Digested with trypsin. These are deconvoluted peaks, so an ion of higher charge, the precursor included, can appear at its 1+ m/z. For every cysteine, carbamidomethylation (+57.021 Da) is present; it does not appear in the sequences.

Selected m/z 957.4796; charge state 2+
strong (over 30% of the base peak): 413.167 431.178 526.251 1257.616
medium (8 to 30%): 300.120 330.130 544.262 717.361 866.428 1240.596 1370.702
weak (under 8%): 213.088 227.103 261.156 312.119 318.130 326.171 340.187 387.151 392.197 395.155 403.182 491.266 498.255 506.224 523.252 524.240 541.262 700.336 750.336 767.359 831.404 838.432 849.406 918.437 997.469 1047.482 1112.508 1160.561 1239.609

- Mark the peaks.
  261.156 y2, 392.197 y3, 491.266 y4, 717.361 y6, 831.404 y7, 918.437 y8, 1047.482 y9, 524.240 y9(2+), 1160.561 y10, 1257.616 y11, 1370.702 y12, 330.130 b3, 431.178 b4, 544.262 b5, 700.336 y6-NH3, 1239.609 y11-H2O, 1240.596 y11-NH3, 312.119 b3-H2O, 413.167 b4-H2O, 526.251 b5-H2O, 403.182 a4, 227.103 PE internal, 300.120 SET-H2O internal, 318.130 SET internal, 326.171 PEV internal, 340.187 PLE internal, 541.262 PLESN internal

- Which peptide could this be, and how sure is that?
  {"[Acetyl]-ASETLIPLESNPEVMNK": "secure"}

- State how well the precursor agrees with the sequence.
  The deviation from the calculated m/z of 957.4799 is -0.3 ppm.

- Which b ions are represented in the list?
  b3, b4 and b5.

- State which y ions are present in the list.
  y2, y3, y4, y6, y7, y8, y9, y10, y11 and y12.

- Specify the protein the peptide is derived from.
  Ubiquitin carboxyl-terminal hydrolase (LOC113497019, A0A7E5VV85, Trichoplusia ni), residues 2 to 18.